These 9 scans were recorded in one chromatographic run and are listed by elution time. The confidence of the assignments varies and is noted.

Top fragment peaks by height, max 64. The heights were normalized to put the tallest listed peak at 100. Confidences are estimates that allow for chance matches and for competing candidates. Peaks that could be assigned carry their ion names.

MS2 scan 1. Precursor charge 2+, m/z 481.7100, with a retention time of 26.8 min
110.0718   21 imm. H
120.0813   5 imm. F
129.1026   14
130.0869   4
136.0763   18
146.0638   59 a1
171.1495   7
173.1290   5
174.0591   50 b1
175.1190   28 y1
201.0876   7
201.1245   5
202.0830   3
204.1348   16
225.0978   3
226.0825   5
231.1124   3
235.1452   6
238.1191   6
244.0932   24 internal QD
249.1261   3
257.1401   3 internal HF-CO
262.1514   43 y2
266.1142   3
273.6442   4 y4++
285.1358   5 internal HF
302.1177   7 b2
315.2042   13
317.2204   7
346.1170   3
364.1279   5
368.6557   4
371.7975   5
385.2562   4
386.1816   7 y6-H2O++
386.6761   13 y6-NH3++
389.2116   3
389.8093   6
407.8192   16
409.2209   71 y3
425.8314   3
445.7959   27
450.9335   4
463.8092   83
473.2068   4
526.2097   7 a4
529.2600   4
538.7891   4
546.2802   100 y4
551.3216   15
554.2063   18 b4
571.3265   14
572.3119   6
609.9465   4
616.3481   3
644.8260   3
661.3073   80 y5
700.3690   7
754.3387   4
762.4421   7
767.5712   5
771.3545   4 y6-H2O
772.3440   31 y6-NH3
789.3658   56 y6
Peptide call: (ac)-MQDHFSR
Posterior probability: 0.99
Protein match: Clusterin (CLU, P10909)

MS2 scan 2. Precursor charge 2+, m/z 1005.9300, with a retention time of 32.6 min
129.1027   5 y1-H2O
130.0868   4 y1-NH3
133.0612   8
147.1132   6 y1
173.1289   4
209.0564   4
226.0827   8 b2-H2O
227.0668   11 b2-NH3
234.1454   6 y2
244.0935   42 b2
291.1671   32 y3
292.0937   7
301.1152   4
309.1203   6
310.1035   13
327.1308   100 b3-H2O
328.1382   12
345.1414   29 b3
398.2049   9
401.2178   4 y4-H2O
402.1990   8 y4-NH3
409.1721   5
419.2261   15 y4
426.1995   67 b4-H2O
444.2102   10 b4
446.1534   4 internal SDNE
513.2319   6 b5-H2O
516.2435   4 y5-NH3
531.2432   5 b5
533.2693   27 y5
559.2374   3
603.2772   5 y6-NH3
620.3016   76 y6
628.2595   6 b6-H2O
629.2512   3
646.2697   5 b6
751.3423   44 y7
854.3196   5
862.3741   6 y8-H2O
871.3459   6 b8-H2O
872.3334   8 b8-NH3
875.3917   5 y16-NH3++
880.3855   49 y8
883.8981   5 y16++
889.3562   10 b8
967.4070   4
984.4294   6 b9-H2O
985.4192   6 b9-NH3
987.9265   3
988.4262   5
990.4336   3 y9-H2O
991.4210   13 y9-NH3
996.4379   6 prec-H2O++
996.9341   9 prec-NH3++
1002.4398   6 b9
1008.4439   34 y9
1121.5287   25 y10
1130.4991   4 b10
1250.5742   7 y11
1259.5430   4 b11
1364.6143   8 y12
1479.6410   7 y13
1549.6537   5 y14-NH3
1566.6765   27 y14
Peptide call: DQTVSDNELQEMSNQGSK isolated at M+1
Posterior probability: 0.90
Protein match: Clusterin (CLU, P10909)

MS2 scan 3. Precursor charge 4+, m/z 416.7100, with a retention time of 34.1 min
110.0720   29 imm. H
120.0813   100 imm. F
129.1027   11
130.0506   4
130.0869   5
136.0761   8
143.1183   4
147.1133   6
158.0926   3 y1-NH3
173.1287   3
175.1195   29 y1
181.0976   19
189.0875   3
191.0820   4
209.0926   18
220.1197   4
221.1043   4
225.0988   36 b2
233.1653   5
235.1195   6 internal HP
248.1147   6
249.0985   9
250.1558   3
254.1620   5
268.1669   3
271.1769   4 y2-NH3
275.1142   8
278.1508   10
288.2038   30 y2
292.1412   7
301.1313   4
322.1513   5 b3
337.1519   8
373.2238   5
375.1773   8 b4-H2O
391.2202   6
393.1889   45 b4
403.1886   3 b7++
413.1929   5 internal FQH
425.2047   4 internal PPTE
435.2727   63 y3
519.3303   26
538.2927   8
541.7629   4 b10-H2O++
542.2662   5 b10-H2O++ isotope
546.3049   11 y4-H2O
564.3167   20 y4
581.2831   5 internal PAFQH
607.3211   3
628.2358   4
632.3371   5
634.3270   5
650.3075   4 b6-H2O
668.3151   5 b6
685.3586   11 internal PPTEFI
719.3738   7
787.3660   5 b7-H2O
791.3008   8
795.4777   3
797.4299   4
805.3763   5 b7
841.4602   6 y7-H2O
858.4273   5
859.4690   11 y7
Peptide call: HSPAFQHPPTEFIR
Posterior probability: 0.90
Protein match: Clusterin (CLU, P10909)

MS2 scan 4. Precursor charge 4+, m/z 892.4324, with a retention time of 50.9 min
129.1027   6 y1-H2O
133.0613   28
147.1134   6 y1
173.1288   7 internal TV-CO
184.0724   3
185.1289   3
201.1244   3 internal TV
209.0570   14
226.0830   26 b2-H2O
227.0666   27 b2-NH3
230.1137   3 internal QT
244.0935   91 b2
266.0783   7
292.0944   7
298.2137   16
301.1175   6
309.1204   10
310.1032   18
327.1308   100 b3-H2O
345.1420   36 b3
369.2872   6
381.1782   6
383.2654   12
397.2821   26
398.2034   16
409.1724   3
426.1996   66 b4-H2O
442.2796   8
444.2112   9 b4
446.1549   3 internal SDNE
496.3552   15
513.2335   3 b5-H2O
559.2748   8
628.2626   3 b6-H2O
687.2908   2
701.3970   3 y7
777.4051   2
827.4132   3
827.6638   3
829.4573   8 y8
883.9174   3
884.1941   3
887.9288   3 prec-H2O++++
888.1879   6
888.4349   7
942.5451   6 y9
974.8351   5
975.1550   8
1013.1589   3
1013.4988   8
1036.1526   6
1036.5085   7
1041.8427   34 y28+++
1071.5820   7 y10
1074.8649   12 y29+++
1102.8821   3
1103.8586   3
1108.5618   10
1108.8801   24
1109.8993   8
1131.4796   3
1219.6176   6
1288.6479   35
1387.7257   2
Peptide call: DQTVSDNELQEMSNQGSKYVNKEIQNAVNGVK
Posterior probability: 0.90
Protein match: Clusterin (CLU, P10909)

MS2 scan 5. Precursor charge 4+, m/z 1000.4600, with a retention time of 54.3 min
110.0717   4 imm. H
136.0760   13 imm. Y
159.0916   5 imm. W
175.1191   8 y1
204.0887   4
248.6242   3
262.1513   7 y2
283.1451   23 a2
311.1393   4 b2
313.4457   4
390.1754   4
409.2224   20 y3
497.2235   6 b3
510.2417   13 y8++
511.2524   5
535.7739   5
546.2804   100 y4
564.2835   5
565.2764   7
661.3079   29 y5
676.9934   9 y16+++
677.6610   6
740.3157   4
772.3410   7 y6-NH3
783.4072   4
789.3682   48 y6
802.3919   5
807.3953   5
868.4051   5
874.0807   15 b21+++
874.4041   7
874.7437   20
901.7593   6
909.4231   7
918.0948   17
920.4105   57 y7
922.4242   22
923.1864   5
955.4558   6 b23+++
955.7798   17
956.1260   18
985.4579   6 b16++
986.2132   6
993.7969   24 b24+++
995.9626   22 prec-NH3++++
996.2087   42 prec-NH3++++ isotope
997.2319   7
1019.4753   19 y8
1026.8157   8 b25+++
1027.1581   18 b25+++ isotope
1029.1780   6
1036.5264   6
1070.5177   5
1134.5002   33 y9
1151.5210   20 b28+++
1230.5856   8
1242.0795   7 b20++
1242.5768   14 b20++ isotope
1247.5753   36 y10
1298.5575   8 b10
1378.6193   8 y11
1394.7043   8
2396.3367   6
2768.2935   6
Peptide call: YFWMNGDRIDSLLENDRQQTHMLDVMQDHFSR isolated at M+1
Posterior probability: 0.35
Runners-up: YFWMN(deam)GDRIDSLLENDRQQTHMLDVMQDHFSR, 0.20; YFWMNGDRIDSLLENDRQ(deam)QTHMLDVMQDHFSR, 0.10; YFWMNGDRIDSLLEN(deam)DRQQTHMLDVMQDHFSR, 0.10

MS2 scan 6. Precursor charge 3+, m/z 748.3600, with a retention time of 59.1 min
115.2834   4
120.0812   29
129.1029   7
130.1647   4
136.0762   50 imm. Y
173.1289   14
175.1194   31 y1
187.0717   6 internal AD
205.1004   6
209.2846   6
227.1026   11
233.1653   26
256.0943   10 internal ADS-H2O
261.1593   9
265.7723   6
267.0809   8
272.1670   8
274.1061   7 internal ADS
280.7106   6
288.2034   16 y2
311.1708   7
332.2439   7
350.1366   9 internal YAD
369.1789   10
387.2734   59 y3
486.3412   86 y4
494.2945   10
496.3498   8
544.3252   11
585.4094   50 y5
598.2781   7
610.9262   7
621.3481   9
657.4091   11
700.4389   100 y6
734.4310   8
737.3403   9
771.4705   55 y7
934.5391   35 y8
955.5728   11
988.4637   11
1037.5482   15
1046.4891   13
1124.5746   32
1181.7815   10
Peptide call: ESLADSVQTMSC(cam)YADVVVLR
Posterior probability: 0.90
Protein match: Multifunctional protein CAD (CAD, P27708)

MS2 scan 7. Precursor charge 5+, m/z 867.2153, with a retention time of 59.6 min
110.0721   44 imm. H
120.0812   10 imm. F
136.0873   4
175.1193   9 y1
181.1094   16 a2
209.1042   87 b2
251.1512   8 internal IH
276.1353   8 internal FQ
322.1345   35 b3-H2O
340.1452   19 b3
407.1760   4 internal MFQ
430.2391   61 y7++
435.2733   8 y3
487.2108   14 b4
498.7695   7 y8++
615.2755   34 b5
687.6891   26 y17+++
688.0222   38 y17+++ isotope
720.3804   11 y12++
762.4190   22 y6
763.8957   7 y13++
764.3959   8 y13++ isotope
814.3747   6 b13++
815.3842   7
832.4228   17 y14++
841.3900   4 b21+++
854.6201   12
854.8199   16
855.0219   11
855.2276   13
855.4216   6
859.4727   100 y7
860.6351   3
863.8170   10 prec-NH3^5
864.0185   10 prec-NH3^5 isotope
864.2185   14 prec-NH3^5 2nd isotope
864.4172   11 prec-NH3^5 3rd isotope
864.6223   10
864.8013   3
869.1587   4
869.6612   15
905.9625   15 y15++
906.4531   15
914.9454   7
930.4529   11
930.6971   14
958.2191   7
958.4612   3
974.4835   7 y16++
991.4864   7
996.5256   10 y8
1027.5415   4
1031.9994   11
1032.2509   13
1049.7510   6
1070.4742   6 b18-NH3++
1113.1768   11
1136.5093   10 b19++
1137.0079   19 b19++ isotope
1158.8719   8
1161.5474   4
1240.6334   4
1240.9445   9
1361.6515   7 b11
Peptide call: HAMFQPFLEM(ox)IHEAQQAMDIHFHSPAFQHPPTEFIR
Posterior probability: 0.85
Protein match: Clusterin (CLU, P10909)

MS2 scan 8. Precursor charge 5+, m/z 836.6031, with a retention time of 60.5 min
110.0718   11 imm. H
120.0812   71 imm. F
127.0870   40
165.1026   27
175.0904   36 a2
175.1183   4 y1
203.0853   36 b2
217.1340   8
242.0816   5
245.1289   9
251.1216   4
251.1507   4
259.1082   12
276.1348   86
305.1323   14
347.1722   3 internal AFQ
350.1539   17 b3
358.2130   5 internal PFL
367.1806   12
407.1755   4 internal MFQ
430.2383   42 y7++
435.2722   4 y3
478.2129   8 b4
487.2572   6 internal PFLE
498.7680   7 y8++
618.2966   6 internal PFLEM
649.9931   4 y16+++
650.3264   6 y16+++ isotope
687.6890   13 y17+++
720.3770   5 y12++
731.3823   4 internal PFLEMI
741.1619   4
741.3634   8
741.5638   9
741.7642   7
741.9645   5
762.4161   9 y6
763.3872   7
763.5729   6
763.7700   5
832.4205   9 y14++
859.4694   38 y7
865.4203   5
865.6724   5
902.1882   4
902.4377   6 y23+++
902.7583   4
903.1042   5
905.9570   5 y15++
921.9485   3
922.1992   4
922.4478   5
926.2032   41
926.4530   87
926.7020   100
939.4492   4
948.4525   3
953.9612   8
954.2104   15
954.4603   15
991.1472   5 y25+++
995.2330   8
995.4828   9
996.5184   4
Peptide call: AMFQPFLEMIHEAQQAMDIHFHSPAFQHPPTEFIR
Posterior probability: 0.90
Protein match: Clusterin (CLU, P10909)

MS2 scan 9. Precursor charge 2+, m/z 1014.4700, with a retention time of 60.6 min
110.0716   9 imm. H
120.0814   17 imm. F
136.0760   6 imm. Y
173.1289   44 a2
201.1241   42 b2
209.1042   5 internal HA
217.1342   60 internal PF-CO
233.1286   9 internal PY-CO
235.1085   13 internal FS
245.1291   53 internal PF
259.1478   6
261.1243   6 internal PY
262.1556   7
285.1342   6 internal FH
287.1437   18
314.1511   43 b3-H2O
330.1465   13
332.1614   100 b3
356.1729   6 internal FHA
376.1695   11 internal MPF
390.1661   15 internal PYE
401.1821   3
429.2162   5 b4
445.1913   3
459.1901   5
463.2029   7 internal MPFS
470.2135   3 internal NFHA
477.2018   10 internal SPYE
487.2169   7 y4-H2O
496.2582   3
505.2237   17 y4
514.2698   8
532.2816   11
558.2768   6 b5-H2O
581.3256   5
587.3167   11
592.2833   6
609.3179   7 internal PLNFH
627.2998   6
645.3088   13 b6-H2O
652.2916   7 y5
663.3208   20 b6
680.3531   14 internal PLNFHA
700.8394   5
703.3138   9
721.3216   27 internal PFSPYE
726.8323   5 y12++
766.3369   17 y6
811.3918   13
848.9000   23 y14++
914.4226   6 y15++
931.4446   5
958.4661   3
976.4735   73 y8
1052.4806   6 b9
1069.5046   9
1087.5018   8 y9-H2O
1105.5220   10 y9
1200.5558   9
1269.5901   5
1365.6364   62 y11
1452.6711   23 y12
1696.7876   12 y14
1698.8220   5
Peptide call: SLMPFSPYEPLNFHAMF
Posterior probability: 0.99
Protein match: Clusterin (CLU, P10909)

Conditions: In terms of species, the sample is from Homo sapiens. How were the ions fragmented? By HCD.